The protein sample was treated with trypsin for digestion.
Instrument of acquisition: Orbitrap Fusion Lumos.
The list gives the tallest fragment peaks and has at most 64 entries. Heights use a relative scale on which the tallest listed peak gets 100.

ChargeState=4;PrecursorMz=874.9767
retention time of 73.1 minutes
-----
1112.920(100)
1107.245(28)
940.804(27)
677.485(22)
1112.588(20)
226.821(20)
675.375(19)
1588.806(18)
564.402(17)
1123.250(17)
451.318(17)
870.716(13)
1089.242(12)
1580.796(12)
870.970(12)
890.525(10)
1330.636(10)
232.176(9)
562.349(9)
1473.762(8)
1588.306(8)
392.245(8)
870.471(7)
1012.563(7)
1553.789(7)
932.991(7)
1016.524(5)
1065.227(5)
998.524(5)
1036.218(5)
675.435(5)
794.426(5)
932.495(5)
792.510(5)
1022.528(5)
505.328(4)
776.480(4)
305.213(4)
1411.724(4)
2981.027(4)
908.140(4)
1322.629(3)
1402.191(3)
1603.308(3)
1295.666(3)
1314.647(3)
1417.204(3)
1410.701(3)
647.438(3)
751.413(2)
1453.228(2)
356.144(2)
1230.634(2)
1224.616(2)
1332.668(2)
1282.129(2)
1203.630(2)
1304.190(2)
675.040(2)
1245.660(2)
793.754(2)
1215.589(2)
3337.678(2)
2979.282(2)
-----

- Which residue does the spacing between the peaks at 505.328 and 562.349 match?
  The residue mass of glycine (G) is 57.021, which matches the gap of 57.021.

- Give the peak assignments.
  305.213 (intact tag), 356.144 (PEE internal), 392.245 (b1), 451.318 (y1), 505.328 (b2), 562.349 (b3), 564.402 (y2), 647.438 (a4), 675.375 (y14 3+), 675.435 (b4), 677.485 (y3), 751.413 (y16 3+), 776.480 (b5), 792.510 (y4), 794.426 (y17 3+), 870.471 (precursor-H2O 4+), 870.716 (precursor-NH3 4+), 870.970 (precursor-NH3 4+ isotope), 890.525 (b6), 940.804 (b22 3+), 1012.563 (y14 2+), 1203.630 (b18 2+), 1230.634 (b19-NH3 2+), 1245.660 (b9), 1295.666 (y19-NH3 2+), 1304.190 (y19 2+), 1402.191 (b22-NH3 2+), 1410.701 (b22 2+), 1411.724 (y21 2+), 1473.762 (b11)

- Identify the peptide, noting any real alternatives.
  [TMTpro]-SLGITNPEEIDRYSLRQEANNDILK[TMTpro] (0.99)

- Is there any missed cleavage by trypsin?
  2; cleavage was missed after R12 and R16.

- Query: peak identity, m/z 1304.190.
  m/z 1304.190 = y19 2+; the last 19 residues (PEEIDRYSLRQEANNDILK), charge 2+.